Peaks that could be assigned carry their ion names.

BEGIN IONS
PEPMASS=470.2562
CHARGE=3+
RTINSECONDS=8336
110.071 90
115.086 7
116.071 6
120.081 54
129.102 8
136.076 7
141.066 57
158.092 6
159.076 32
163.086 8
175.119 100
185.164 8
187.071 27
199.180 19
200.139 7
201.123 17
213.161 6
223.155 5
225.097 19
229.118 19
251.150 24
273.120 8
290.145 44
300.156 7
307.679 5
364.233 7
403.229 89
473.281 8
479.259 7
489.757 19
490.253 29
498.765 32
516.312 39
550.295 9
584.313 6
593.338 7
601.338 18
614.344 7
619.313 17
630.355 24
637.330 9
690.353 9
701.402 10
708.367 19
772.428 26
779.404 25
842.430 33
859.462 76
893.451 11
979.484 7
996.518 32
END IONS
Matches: unidentified
Measured neutral mass: 1407.747 Da

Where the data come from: The proteins were cleaved with trypsin. Instrument = Q Exactive.